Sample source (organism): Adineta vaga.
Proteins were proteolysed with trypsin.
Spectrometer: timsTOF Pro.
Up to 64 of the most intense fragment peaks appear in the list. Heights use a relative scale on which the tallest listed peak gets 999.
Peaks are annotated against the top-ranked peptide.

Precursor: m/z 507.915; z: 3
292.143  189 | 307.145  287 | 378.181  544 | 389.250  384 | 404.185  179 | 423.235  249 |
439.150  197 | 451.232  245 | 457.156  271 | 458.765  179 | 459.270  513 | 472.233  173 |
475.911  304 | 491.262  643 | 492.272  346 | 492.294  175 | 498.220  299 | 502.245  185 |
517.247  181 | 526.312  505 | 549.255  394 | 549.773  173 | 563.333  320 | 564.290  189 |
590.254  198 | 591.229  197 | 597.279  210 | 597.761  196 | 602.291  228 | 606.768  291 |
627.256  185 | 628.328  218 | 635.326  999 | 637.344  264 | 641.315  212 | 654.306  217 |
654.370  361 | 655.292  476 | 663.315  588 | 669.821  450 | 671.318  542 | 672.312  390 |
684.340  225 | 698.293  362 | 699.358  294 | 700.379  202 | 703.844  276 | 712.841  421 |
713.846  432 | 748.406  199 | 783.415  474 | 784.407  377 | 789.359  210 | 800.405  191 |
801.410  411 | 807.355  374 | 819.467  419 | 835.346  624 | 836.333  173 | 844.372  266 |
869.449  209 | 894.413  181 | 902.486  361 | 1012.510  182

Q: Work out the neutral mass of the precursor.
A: The neutral mass is 1520.723 Da, from (m/z − 1.00728) × 3.

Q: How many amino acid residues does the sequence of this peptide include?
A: Its length is 13 residues.

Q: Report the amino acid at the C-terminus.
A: Lysine, K.

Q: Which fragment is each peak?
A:
ion	m/z
y2 +C[Carbamidomethyl]K	307.15
y3 +A	378.18
y4 +I	491.26
y5 +H	628.33
y6 +A	699.36
y7 +T	800.41
y9++ +C[Carbamidomethyl]H	549.26
y10++ +D	606.77
y11++ +L	663.32
y12++ +V	712.84
b8	894.41
y10-H2O++	597.76
y11-H2O++	654.31
y12-H2O++	703.84
prec-NH3+++	502.25
int. TAHI	423.24

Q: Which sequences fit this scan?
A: PVLDC[Carbamidomethyl]HTAHIAC[Carbamidomethyl]K (near certain)